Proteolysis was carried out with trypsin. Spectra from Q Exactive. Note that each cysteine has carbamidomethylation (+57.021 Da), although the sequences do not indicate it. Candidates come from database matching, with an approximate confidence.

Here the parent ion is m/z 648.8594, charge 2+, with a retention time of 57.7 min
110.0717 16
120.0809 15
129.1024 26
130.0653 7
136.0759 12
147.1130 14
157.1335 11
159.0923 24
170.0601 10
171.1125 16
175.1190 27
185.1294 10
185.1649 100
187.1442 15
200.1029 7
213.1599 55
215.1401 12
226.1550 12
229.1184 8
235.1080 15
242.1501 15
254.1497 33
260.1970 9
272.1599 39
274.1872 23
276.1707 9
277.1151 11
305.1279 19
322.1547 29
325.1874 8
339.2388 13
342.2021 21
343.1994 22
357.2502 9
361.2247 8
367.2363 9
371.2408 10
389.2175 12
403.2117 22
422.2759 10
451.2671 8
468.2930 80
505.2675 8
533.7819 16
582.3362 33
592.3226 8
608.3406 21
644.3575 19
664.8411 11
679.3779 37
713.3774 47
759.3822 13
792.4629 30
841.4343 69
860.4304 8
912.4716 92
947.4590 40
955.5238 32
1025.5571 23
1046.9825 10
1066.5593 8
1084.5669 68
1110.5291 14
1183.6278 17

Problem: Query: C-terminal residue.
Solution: Arginine (R)

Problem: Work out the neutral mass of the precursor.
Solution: It comes to 1295.704 Da, via (m/z − 1.00728) × 2.

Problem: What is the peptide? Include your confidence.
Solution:
1) IGTLAQMNPPVR: 0.99

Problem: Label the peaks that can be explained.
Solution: 171.11: b2, 175.12: y1, 254.15: b3-H2O, 272.16: b3, 274.19: y2, 343.20: internal-GTLA, 367.24: b4-H2O, 371.24: y3, 451.27: y4-NH3, 468.29: y4, 582.34: y5, 592.32: y11 2+, 713.38: y6, 841.43: y7, 912.47: y8, 1025.56: y9, 1183.63: y11

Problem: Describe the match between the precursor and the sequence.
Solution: Error in ppm: +1.7 (calculated m/z 648.8583).

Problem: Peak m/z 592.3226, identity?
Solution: That peak, m/z 592.3226, is y11 2+: the last 11 residues (GTLAQMNPPVR), charge 2+.

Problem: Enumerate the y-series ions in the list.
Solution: y1, y2, y3, y4, y5, y6, y7, y8, y9 and y11.

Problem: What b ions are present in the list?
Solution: b2 and b3.